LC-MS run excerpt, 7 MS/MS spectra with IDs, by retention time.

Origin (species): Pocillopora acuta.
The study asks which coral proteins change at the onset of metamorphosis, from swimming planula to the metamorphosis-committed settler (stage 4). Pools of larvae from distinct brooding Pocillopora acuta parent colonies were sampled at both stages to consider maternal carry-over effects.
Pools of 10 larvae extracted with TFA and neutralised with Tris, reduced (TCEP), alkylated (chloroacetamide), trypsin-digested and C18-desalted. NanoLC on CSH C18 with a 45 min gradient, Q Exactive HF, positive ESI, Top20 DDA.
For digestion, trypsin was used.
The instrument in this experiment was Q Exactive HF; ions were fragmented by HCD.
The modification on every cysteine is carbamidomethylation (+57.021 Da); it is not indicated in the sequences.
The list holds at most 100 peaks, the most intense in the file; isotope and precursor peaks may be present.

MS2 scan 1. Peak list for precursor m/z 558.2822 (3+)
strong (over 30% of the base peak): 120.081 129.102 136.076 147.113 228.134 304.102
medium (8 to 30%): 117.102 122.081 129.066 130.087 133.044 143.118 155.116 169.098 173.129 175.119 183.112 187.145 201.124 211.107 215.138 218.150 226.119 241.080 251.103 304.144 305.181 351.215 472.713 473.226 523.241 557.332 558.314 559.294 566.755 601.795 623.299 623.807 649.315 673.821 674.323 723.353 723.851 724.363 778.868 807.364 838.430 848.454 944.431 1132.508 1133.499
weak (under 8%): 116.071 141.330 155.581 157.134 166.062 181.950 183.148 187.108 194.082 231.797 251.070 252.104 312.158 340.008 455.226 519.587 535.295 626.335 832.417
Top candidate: VQVTLSTHDCGGLSAK (99%)
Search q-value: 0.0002
Marked peaks:
129.102 y1-H2O
130.087 y1-NH3
133.044 Imm-C(cam)
147.113 y1
201.124 y2-NH3
211.107 b2-NH3
218.150 y2
228.134 b2
305.181 y3
472.713 y9^2
523.241 y10^2
566.755 y11^2
623.299 y12^2
623.807 y12^2 isotope
673.821 y13^2
674.323 y13^2 isotope
723.353 y14^2
723.851 y14^2 isotope
778.868 y15-NH3^2
807.364 y8
848.454 b8-H2O
944.431 y9
1132.508 y11

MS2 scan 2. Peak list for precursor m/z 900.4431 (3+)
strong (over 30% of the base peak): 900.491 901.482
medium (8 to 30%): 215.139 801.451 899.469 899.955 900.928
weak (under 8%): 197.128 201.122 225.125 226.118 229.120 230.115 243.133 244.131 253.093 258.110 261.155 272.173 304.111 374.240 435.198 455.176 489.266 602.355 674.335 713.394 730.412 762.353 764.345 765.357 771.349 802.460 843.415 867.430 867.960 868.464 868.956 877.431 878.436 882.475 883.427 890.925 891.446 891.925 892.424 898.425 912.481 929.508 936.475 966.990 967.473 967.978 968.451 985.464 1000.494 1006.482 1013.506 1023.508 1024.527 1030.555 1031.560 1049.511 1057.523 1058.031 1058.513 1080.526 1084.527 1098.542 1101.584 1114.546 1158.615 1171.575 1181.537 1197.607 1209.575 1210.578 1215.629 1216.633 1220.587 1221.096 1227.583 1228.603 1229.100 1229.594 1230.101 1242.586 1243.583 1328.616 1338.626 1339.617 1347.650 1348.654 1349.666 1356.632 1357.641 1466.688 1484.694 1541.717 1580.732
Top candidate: ELDDLNERLEEQGGATQAQIDLNK (99%)
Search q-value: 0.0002
Marked peaks:
201.122 internal LD-CO
215.139 a2
225.125 b2-H2O
229.120 internal LD
230.115 internal TQ
243.133 b2
244.131 y2-NH3
258.110 internal EQ
261.155 y2
374.240 y3
455.176 b4-H2O
489.266 y4
602.355 y5
713.394 y6-NH3
730.412 y6
762.353 b13-H2O^2
771.349 b13^2
801.451 y7
802.460 y7 isotope
912.481 y8-NH3
929.508 y8
968.451 b8-NH3
985.464 b8
1000.494 y18^2
1030.555 y9
1031.560 y9 isotope
1049.511 b19^2
1057.523 y19^2
1058.031 y19^2 isotope
1080.526 b9-H2O
1098.542 b9
1101.584 y10
1158.615 y11
1171.575 y21^2
1197.607 y12-H2O
1209.575 b10-H2O
1210.578 b10-H2O isotope
1215.629 y12
1216.633 y12 isotope
1220.587 y22-NH3^2
1221.096 y22-NH3^2 isotope
1227.583 b10
1229.100 y22^2
1229.594 y22^2 isotope
1230.101 y22^2 2nd isotope
1338.626 b11-H2O
1356.632 b11
1357.641 b11 isotope
1466.688 b12-H2O
1484.694 b12
1541.717 b13
1580.732 b14-H2O

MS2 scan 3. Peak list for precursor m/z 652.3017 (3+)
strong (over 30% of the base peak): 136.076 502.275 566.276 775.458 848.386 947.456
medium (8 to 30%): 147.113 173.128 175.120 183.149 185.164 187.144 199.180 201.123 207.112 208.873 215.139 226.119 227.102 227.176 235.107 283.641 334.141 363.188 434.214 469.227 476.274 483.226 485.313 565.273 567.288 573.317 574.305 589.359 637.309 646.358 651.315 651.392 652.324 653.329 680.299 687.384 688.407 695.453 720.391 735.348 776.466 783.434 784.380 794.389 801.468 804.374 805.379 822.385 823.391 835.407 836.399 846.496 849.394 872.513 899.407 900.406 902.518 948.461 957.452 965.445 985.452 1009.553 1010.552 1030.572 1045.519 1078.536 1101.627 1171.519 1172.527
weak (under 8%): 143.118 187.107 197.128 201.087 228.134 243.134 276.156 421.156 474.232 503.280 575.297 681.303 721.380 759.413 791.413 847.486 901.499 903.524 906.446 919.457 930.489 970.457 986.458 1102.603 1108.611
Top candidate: NYRPGFSYADFAPM(ox)FR (99%)
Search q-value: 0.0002
Marked peaks:
136.076 Imm-Y
175.120 y1
283.641 y4^2
334.141 internal ADF
434.214 b3
469.227 y3
502.275 y4-CH4SO
503.280 y4-CH4SO isotope
566.276 y4
573.317 y5-CH4SO
637.309 y5
735.348 b6
784.380 y6
794.389 a7
804.374 b7-H2O
805.379 b7-H2O isotope
822.385 b7
823.391 b7 isotope
835.407 y7-CH4SO
899.407 y7
900.406 y7 isotope
906.446 y8-CH4SO
957.452 a8
970.457 y8
985.452 b8
986.458 b8 isotope
1171.519 b10
1172.527 b10 isotope

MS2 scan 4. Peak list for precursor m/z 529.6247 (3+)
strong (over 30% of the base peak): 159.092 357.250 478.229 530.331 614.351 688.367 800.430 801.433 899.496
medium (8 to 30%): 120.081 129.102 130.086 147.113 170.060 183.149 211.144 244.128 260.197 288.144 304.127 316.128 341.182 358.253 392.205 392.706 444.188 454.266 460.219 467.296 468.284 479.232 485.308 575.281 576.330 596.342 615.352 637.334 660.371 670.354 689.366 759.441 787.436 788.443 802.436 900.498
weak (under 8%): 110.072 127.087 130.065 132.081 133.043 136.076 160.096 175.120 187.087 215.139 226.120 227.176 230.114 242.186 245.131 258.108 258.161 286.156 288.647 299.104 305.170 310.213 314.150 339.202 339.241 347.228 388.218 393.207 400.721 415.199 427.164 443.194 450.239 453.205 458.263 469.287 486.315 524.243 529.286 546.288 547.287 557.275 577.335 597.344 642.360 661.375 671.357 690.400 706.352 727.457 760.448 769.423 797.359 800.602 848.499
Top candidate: KDSFPLVWEQPLK (99%)
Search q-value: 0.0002
Marked peaks:
120.081 Imm-F
129.102 y1-H2O
130.086 y1-NH3
147.113 y1
159.092 Imm-W
160.096 Imm-W isotope
183.149 internal PL-CO
211.144 internal PL
226.120 b2-H2O
230.114 internal EQ-CO
242.186 y2-H2O
244.128 b2
245.131 b2 isotope
258.108 internal EQ
258.161 internal VW-CO
260.197 y2
286.156 internal VW
288.144 b5^2
288.647 b5^2 isotope
310.213 internal PLV
316.128 internal WE
339.202 internal QPL
339.241 y3-H2O
357.250 y3
358.253 y3 isotope
392.205 y6-NH3^2
392.706 y6-NH3^2 isotope
393.207 y6-NH3^2 2nd isotope
400.721 y6^2
415.199 internal VWE
444.188 internal WEQ
460.219 b4-H2O
467.296 y4-H2O
468.284 y4-NH3
469.287 y4-NH3 isotope
478.229 b4
479.232 b4 isotope
485.308 y4
486.315 y4 isotope
547.287 a5
557.275 b5-H2O
575.281 b5
596.342 y5-H2O
597.344 y5-H2O isotope
614.351 y5
615.352 y5 isotope
660.371 a6
661.375 a6 isotope
670.354 b6-H2O
671.357 b6-H2O isotope
688.367 b6
689.366 b6 isotope
759.441 a7
760.448 a7 isotope
769.423 b7-H2O
787.436 b7
788.443 b7 isotope
800.430 y6
801.433 y6 isotope
802.436 y6 2nd isotope
899.496 y7
900.498 y7 isotope

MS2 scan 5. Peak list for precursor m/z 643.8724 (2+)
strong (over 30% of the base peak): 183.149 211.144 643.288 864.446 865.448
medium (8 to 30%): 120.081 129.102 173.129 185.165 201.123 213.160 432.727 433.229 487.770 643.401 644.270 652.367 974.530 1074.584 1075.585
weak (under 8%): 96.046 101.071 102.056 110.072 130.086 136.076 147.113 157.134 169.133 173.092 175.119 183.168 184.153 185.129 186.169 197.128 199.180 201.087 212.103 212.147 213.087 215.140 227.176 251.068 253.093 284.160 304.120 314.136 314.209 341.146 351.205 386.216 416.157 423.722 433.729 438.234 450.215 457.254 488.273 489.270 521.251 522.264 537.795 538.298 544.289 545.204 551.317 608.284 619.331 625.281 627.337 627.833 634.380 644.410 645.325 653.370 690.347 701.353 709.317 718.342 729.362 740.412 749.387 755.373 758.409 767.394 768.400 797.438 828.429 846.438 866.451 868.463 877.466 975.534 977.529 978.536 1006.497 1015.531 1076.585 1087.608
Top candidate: LVPLPDTISGFK (99%)
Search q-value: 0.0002
Marked peaks:
120.081 Imm-F
129.102 y1-H2O
130.086 y1-NH3
147.113 y1
169.133 internal VP-CO
173.129 internal IS-CO
183.149 internal PL-CO
184.153 internal PL-CO isotope
185.165 a2
186.169 a2 isotope
197.128 internal VP
201.123 internal IS
211.144 internal PL
212.147 internal PL isotope
213.087 internal PD
213.160 b2
215.140 internal TI
314.136 internal PDT
351.205 y3
423.722 y8-H2O^2
432.727 y8^2
433.229 y8^2 isotope
433.729 y8^2 2nd isotope
438.234 y4
489.270 y9^2
537.795 y10^2
538.298 y10^2 isotope
551.317 y5
652.367 y6
653.370 y6 isotope
749.387 y7-H2O
767.394 y7
768.400 y7 isotope
846.438 y8-H2O
864.446 y8
865.448 y8 isotope
866.451 y8 2nd isotope
977.529 y9
978.536 y9 isotope
1074.584 y10
1075.585 y10 isotope
1076.585 y10 2nd isotope

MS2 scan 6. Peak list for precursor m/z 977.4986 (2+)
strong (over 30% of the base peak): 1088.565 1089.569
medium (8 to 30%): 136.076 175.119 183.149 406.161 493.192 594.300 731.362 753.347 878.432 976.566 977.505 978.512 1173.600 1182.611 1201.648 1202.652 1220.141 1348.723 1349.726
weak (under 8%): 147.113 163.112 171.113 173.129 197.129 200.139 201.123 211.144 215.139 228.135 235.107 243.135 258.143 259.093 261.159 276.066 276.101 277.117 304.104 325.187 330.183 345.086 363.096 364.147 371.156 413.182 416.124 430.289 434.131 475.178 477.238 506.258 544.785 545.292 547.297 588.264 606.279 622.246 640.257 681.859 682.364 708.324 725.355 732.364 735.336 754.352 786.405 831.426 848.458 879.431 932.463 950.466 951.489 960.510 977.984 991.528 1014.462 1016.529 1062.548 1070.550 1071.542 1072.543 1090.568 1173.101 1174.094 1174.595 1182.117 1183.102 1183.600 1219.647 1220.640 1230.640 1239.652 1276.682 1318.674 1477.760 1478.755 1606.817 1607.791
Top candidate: ISFEEFLPIFHSFGQR (99%)
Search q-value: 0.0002
Marked peaks:
173.129 a2
175.119 y1
183.149 internal LP-CO
201.123 b2
211.144 internal LP
235.107 internal SF
259.093 internal EE
261.159 internal FL
277.117 internal FE
330.183 b3-H2O
406.161 internal FEE
477.238 b4
493.192 internal SFEE
544.785 y9^2
588.264 b5-H2O
594.300 y5
606.279 b5
725.355 a6
731.362 y6
732.364 y6 isotope
735.336 b6-H2O
753.347 b6
754.352 b6 isotope
878.432 y7
879.431 y7 isotope
977.505 precursor^2
991.528 y8
1070.550 y9-H2O
1071.542 y9-NH3
1072.543 y9-NH3 isotope
1088.565 y9
1089.569 y9 isotope
1090.568 y9 2nd isotope
1201.648 y10
1202.652 y10 isotope
1348.723 y11
1349.726 y11 isotope
1477.760 y12
1478.755 y12 isotope
1606.817 y13

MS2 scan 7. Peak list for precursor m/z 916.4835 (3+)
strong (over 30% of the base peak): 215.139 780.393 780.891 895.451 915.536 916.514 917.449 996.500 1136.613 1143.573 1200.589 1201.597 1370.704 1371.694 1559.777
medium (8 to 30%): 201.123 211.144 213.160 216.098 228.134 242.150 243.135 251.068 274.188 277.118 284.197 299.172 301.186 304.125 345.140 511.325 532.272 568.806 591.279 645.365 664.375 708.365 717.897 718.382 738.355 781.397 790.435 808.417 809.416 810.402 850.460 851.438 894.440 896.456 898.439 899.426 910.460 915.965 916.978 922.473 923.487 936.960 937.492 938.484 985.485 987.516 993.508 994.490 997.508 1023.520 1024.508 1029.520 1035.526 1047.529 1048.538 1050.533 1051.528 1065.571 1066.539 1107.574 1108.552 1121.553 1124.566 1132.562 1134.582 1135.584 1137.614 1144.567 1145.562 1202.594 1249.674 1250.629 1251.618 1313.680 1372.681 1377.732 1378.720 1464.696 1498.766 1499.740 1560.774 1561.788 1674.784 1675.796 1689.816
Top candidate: TILPEHVFQALQGLGFTSYIEEVR (99%)
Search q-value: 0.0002
Marked peaks:
215.139 b2
228.134 internal GLG
274.188 y2
299.172 internal LQG
532.272 y4
568.806 b10^2
645.365 y5
717.897 b13^2
738.355 internal PEHVFQ
790.435 b7
808.417 y6
809.416 y6 isotope
895.451 y7
896.456 y7 isotope
996.500 y8
997.508 y8 isotope
1048.538 b9-NH3
1065.571 b9
1136.613 b10
1137.614 b10 isotope
1143.573 y9
1144.567 y9 isotope
1145.562 y9 2nd isotope
1200.589 y10
1201.597 y10 isotope
1202.594 y10 2nd isotope
1249.674 b11
1313.680 y11
1370.704 y12
1377.732 b12
1498.766 y13